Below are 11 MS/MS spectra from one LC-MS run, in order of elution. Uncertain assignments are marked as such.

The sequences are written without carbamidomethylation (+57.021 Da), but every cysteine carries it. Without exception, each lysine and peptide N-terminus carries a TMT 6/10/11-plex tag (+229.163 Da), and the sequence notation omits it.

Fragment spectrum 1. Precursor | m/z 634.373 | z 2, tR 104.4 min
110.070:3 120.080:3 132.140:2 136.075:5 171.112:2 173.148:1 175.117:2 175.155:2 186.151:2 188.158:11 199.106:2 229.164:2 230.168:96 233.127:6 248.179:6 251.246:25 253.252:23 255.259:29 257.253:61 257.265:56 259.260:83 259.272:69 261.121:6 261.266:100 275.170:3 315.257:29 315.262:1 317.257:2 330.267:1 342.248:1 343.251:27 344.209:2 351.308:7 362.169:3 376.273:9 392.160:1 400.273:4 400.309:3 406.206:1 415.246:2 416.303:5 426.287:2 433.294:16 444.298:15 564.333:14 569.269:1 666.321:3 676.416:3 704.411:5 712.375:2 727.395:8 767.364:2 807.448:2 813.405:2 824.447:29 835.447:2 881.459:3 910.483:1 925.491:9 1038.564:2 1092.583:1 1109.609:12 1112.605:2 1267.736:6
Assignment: ITPYMGK
Assignment confidence: 0.99
Other contenders: n/a
Matched intensity: 34%
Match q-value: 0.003
From protein: allantoinase (MGAL_10B027128, A0A8B6DPN2)
Location: 413-419
Protein's organism: Mytilus galloprovincialis
Peak assignments: 376.273 (y1); 433.294 (y2); 564.333 (y3); 727.395 (y4); 824.447 (y5); 925.491 (y6); 343.251 (b1); 444.298 (b2); 704.411 (b4); 835.447 (b5); 426.287 (b2-H2O); 315.257 (a1); 416.303 (a2); 676.416 (a4); 1267.736 (parent); 362.169 (internal-TPY); 392.160 (internal-PYM); 136.075 (immonium Y); 230.168 (tag ion)

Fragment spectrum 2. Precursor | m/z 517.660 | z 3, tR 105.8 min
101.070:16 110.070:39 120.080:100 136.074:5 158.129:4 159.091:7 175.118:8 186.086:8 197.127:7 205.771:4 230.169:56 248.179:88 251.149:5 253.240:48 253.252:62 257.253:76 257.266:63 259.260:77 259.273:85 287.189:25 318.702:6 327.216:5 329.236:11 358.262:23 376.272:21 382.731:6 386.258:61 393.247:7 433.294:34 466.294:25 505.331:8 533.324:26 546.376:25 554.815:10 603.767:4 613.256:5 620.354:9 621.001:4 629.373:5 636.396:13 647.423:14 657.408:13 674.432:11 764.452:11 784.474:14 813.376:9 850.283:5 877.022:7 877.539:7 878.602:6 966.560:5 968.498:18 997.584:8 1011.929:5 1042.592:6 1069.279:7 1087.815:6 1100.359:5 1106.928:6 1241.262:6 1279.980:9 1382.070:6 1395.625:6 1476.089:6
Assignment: VHLGQIQIGK
Assignment confidence: 0.99
Other contenders: n/a
Matched intensity: 25%
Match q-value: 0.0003
Peak assignments: 376.272 (y1); 433.294 (y2); 546.376 (y3); 674.432 (y4); 329.236 (b1); 466.294 (b2); 636.396 (b4); 318.702 (b4(2+)); 764.452 (b5); 382.731 (b5(2+)); 877.539 (b6); 358.262 (y1-H2O); 657.408 (y4-NH3); 101.070 (immonium Q); 110.070 (immonium H); 230.169 (tag ion)

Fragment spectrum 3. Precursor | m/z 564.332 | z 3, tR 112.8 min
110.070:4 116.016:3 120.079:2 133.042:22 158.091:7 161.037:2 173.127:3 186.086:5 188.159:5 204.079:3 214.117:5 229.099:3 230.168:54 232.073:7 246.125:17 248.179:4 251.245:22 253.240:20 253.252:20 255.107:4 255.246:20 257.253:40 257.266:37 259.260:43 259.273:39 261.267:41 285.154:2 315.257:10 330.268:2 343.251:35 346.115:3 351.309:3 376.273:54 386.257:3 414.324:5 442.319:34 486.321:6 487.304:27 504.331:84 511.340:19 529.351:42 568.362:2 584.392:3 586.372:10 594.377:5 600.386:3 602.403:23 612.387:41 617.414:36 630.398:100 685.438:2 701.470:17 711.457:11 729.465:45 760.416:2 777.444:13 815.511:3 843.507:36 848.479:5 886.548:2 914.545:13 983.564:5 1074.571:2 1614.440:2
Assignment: LVSTVNACIQK
Assignment confidence: 0.99
Other contenders: n/a
Matched intensity: 68%
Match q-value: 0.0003
From protein: Vitellogenin domain-containing protein (MGAL_10B068583, A0A8B6DJL7)
Location: 377-387
Protein's organism: Mytilus galloprovincialis
Peak assignments: 376.273 (y1); 504.331 (y2); 617.414 (y3); 777.444 (y4); 848.479 (y5); 343.251 (b1); 442.319 (b2); 529.351 (b3); 630.398 (b4); 729.465 (b5); 843.507 (b6); 914.545 (b7); 1074.571 (b8); 486.321 (y2-H2O); 487.304 (y2-NH3); 600.386 (y3-NH3); 760.416 (y4-NH3); 511.340 (b3-H2O); 612.387 (b4-H2O); 711.457 (b5-H2O); 315.257 (a1); 414.324 (a2); 602.403 (a4); 701.470 (a5); 815.511 (a6); 886.548 (a7); 158.091 (internal-NA-CO); 186.086 (internal-NA); 204.079 (internal-AC-CO); 214.117 (internal-VN); 232.073 (internal-AC); 285.154 (internal-VNA); 346.115 (internal-NAC); 133.042 (immonium C(cam)); 230.168 (tag ion)

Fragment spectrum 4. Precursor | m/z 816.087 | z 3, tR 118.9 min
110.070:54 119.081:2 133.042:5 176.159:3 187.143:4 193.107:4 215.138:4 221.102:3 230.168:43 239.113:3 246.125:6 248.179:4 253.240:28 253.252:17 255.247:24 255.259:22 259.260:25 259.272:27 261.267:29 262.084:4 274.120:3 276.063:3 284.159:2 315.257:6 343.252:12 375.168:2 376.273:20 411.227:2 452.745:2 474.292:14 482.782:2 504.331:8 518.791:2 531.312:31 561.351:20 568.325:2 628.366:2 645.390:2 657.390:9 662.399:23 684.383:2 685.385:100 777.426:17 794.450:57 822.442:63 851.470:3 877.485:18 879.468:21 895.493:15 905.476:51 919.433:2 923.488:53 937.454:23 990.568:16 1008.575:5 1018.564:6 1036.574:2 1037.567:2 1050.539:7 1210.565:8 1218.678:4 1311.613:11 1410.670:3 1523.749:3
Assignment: LMGPGHTIVTCLCDTGQK
Assignment confidence: 0.99
Other contenders: n/a
Matched intensity: 73%
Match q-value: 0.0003
From protein: Cysteine synthase 1 (MGAL_10B017601, A0A8B6CM37)
Location: 310-327
Protein's organism: Mytilus galloprovincialis
Peak assignments: 376.273 (y1); 504.331 (y2); 561.351 (y3); 662.399 (y4); 777.426 (y5); 937.454 (y6); 1050.539 (y7); 1210.565 (y8); 1311.613 (y9); 1410.670 (y10); 343.252 (b1); 474.292 (b2); 531.312 (b3); 628.366 (b4); 685.385 (b5); 822.442 (b6); 923.488 (b7); 1036.574 (b8); 518.791 (b8(2+)); 568.325 (b9(2+)); 905.476 (b7-H2O); 1018.564 (b8-H2O); 1218.678 (b10-H2O); 315.257 (a1); 657.390 (a5); 794.450 (a6); 895.493 (a7); 1008.575 (a8); 187.143 (internal-TI-CO); 215.138 (internal-TI); 221.102 (internal-HT-H2O); 239.113 (internal-HT); 246.125 (internal-CL-CO); 262.084 (internal-TC); 274.120 (internal-CL); 276.063 (internal-CD); 375.168 (internal-TCL); 110.070 (immonium H); 133.042 (immonium C(cam)); 230.168 (tag ion)

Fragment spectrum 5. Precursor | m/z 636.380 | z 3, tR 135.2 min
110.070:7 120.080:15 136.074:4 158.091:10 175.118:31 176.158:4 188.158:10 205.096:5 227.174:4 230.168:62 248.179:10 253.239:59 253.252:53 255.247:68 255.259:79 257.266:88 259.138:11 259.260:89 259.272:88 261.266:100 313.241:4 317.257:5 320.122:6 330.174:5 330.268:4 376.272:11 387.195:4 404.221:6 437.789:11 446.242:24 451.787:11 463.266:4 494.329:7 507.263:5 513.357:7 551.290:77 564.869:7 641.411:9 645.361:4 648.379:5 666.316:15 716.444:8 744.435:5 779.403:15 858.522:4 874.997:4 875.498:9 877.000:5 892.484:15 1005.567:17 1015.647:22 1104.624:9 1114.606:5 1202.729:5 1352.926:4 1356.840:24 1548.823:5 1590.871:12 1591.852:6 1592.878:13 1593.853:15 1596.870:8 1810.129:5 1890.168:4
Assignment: TDKVILLDFGATR
Assignment confidence: 0.99
Other contenders: n/a
Matched intensity: 31%
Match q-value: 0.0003
Peak assignments: 175.118 (y1); 404.221 (y4); 551.290 (y5); 666.316 (y6); 779.403 (y7); 892.484 (y8); 1005.567 (y9); 1104.624 (y10); 446.242 (b2); 451.787 (b4(2+)); 1015.647 (b5); 564.869 (b6(2+)); 1356.840 (b8); 158.091 (y1-NH3); 259.138 (y2-NH3); 330.174 (y3-NH3); 387.195 (y4-NH3); 320.122 (internal-DFG); 120.080 (immonium F); 230.168 (tag ion)

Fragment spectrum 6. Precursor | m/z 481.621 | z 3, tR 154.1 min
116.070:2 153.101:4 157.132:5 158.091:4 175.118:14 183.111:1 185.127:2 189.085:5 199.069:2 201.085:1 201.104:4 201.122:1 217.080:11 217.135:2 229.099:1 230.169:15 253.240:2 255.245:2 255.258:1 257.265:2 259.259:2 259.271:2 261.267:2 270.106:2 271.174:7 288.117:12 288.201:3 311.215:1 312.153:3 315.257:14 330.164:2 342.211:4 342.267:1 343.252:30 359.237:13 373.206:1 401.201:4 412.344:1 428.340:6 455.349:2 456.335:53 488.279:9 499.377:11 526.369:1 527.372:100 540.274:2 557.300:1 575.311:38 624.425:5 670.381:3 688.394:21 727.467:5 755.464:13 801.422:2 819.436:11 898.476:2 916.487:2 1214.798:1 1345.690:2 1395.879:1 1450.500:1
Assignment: ILAPMLSEAIR
Assignment confidence: 0.99
Other contenders: n/a
Matched intensity: 92%
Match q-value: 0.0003
From protein: Trifunctional enzyme subunit alpha, mitochondrial (MGAL_10B033388, A0A8B6CMG1)
Location: 551-561
Protein's organism: Mytilus galloprovincialis
Peak assignments: 175.118 (y1); 288.201 (y2); 359.237 (y3); 488.279 (y4); 575.311 (y5); 688.394 (y6); 819.436 (y7); 916.487 (y8); 343.252 (b1); 456.335 (b2); 527.372 (b3); 624.425 (b4); 755.464 (b5); 158.091 (y1-NH3); 271.174 (y2-NH3); 342.211 (y3-NH3); 557.300 (y5-H2O); 670.381 (y6-H2O); 801.422 (y7-H2O); 898.476 (y8-H2O); 315.257 (a1); 428.340 (a2); 499.377 (a3); 727.467 (a5); 157.132 (internal-LA-CO); 183.111 (internal-LS-H2O); 185.127 (internal-LA); 189.085 (internal-SE-CO); 199.069 (internal-SE-H2O); 201.085 (internal-EA); 201.104 (internal-PM-CO); 201.122 (internal-LS); 217.080 (internal-SE); 229.099 (internal-PM); 270.106 (internal-SEA-H2O); 288.117 (internal-SEA); 312.153 (internal-LSE-H2O); 330.164 (internal-LSE); 401.201 (internal-LSEA); 230.169 (tag ion)

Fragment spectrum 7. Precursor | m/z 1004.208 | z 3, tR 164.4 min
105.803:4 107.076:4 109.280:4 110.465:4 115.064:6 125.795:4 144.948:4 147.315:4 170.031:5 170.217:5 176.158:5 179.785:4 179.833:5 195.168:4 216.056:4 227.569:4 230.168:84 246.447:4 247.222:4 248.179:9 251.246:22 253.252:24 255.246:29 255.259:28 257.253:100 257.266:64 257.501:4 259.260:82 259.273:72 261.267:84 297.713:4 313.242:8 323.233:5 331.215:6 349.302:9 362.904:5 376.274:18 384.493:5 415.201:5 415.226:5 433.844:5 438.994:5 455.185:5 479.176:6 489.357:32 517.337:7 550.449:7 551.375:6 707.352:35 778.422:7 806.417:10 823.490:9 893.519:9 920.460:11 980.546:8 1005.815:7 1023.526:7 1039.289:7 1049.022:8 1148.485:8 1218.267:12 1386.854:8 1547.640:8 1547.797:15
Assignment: TNFDVNWKPDNQISAAFDLK
Assignment confidence: 0.90
Other contenders: n/a
Matched intensity: 24%
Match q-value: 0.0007
From protein: Vitellinogen open beta-sheet domain-containing protein (MGAL_10B011716, A0A8B6HL13)
Location: 934-953
Protein's organism: Mytilus galloprovincialis
Peak assignments: 376.274 (y1); 489.357 (y2); 893.519 (y6); 980.546 (y7); 1547.797 (y12); 331.215 (b1); 707.352 (b4); 806.417 (b5); 920.460 (b6); 778.422 (a5); 230.168 (tag ion)

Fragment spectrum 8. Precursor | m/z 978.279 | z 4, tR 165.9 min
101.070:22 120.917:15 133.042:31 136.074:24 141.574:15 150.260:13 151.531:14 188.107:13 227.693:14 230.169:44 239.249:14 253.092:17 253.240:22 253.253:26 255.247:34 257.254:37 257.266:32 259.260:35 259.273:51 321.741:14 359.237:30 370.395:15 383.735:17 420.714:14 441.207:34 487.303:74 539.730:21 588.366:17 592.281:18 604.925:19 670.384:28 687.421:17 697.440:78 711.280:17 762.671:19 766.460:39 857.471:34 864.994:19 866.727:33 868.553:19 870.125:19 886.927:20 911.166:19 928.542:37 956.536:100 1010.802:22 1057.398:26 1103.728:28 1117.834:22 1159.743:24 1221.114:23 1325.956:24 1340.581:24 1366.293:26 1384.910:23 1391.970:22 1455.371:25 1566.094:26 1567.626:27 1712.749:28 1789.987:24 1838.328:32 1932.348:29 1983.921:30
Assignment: VGTPICVPSQQFLAIGNISSIENNNKPVDIAR
Assignment confidence: 0.60
Other contenders: n/a
Peak assignments: 359.237 (y3); 670.384 (y6); 487.303 (b3); 697.440 (b5); 857.471 (b6); 956.536 (b7); 928.542 (a7); 101.070 (immonium Q); 133.042 (immonium C(cam)); 230.169 (tag ion)

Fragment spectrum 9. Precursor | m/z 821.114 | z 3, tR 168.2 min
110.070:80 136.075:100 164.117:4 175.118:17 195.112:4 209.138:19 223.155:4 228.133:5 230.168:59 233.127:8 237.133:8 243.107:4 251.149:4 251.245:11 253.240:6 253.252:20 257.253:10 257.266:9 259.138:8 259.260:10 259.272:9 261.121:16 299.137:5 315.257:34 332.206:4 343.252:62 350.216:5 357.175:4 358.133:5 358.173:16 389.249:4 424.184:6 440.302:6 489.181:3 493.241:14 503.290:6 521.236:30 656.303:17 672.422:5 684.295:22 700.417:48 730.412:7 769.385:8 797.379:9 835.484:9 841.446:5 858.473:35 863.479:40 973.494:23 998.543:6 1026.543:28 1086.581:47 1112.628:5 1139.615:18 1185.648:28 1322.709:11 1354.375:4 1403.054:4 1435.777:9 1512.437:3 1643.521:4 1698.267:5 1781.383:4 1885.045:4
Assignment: IPPYYYLHVLDQNLNITR
Assignment confidence: 0.99
Other contenders: n/a
Matched intensity: 84%
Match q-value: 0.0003
From protein: Major vault protein (MGAL_10B062589, A0A8B6C847)
Location: 15-32
Protein's organism: Mytilus galloprovincialis
Peak assignments: 175.118 (y1); 389.249 (y3); 503.290 (y4); 730.412 (y6); 858.473 (y7); 973.494 (y8); 1086.581 (y9); 1185.648 (y10); 1322.709 (y11); 1435.777 (y12); 343.252 (b1); 440.302 (b2); 700.417 (b4); 863.479 (b5); 1026.543 (b6); 1139.615 (b7); 259.138 (y2-NH3); 841.446 (y7-NH3); 315.257 (a1); 672.422 (a4); 835.484 (a5); 998.543 (a6); 195.112 (internal-PP); 209.138 (internal-HV-CO); 223.155 (internal-LH-CO); 228.133 (internal-NL); 233.127 (internal-PY-CO); 237.133 (internal-HV); 243.107 (internal-QN); 251.149 (internal-LH); 261.121 (internal-PY); 350.216 (internal-LHV); 357.175 (internal-LDQ); 358.133 (internal-DQN); 358.173 (internal-PPY); 424.184 (internal-PYY); 521.236 (internal-PPYY); 684.295 (internal-PPYYY); 797.379 (internal-PPYYYL); 110.070 (immonium H); 136.075 (immonium Y); 230.168 (tag ion)

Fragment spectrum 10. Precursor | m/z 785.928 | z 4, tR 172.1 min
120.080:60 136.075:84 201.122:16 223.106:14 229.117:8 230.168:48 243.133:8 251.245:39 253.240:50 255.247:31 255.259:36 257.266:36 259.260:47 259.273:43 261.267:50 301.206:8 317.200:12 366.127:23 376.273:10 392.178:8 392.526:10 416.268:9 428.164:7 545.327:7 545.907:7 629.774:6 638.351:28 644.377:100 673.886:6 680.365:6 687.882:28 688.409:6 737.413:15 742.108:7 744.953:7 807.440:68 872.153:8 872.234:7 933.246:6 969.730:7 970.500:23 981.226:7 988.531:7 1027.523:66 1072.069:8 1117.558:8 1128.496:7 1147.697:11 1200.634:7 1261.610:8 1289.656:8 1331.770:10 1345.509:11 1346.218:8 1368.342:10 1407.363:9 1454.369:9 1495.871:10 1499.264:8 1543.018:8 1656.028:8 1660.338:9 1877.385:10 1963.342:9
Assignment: SVLDYYGFSYDIIEVNSVNKK
Assignment confidence: 0.99
Other contenders: n/a
Matched intensity: 42%
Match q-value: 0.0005
Peak assignments: 376.273 (y1); 688.409 (y8(2+)); 744.953 (y9(2+)); 317.200 (b1); 416.268 (b2); 644.377 (b4); 807.440 (b5); 970.500 (b6); 1027.523 (b7); 1261.610 (b9); 366.127 (internal-SYD); 392.178 (internal-LDY); 120.080 (immonium F); 136.075 (immonium Y); 230.168 (tag ion)

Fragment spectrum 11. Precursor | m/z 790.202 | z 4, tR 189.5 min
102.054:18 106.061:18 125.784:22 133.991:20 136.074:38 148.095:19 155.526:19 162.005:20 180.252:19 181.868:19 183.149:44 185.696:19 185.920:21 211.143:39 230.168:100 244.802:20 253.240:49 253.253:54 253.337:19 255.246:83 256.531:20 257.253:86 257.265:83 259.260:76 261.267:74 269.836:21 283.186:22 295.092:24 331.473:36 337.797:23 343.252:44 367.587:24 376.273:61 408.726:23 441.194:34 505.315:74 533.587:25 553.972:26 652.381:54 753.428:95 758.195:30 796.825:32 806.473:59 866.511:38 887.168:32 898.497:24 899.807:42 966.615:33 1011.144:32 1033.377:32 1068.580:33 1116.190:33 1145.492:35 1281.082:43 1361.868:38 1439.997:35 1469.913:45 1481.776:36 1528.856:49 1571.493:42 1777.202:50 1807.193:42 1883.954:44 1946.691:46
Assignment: INLKPFPLDDINENPLLTFEK
Assignment confidence: 0.90
Other contenders: n/a
Matched intensity: 24%
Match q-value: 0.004
From protein: DUF4773 domain-containing protein (MGAL_10B080228, A0A8B6C8C8)
Location: 203-223
Protein's organism: Mytilus galloprovincialis
Peak assignments: 376.273 (y1); 505.315 (y2); 652.381 (y3); 753.428 (y4); 866.511 (y5); 343.252 (b1); 806.473 (b10(2+)); 1528.856 (y11-H2O); 102.054 (immonium E); 230.168 (tag ion)

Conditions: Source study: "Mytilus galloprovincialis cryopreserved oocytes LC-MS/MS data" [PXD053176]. The analysed material came from Mytilus galloprovincialis. Sample conditions: material: oocytes; multiplexed conditions: seawater control, DMSO 1.5 M, ethylene glycol 1.5 M, each cryoprotectant with flash freezing or monitored slow freezing; fraction: 7. Proteolysis: trypsin. The spectra were recorded on LTQ Orbitrap Elite.